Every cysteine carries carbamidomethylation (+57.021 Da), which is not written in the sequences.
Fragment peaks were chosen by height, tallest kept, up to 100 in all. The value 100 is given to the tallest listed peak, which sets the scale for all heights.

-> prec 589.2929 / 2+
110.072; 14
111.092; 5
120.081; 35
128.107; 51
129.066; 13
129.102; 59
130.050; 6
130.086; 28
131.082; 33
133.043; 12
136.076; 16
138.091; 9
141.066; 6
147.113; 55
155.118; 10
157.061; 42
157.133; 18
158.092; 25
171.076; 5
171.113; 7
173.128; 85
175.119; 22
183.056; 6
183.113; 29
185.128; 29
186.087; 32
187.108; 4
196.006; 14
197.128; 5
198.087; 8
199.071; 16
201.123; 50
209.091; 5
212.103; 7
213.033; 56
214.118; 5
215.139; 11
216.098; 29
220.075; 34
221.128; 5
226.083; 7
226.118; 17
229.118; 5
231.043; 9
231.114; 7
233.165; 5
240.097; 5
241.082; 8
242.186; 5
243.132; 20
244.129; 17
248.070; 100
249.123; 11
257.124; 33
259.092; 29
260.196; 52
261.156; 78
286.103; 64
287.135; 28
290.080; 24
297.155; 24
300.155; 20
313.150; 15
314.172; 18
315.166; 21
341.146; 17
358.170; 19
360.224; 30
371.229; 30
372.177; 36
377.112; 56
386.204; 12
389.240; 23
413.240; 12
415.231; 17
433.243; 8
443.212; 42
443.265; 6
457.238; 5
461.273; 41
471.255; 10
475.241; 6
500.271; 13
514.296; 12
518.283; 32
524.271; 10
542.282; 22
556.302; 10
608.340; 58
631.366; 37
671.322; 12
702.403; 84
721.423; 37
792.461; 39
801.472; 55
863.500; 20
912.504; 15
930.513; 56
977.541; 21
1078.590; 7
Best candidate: SCEVALEEIK (prob. 99%)
Mods: only the fixed ones | Molecular formula: C49H84N12O19S | Cleavages seen: 8 of 9 | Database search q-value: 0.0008 | Observed mass: 1176.571 Da | Order not shown by the fragments: S1-C2
Fragment ions: 129.102 -> y(1)-H2O | 130.086 -> y(1)-NH3 | 133.043 -> C(cam) immonium | 147.113 -> y(1) | 220.075 -> a(2) | 242.186 -> y(2)-H2O | 248.070 -> b(2) | 260.196 -> y(2) | 300.155 -> int. EVA | 314.172 -> int. ALE | 371.229 -> y(3)-H2O | 372.177 -> int. LEE | 377.112 -> b(3) | 389.240 -> y(3) | 413.240 -> int. EVAL | 443.212 -> int. ALEE | 500.271 -> y(4)-H2O | 518.283 -> y(4) | 631.366 -> y(5) | 702.403 -> y(6) | 801.472 -> y(7) | 912.504 -> y(8)-H2O | 930.513 -> y(8)

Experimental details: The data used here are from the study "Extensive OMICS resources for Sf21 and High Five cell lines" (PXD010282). The study's record names Spodoptera frugiperda and Trichoplusia ni. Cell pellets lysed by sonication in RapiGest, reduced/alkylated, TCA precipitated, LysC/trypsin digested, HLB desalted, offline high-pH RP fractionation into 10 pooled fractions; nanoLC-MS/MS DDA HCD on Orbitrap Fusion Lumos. Conditions of this sample: strain: Sf21; material: cells; extract: tryptic peptides, high pH reversed-phase prefractionated; method: MaxQuant Andromeda peak list, HCD FTMS. The peptides come from proteins digested with trypsin. Multiply charged fragments may be listed at their singly charged m/z, since the data were charge-deconvoluted.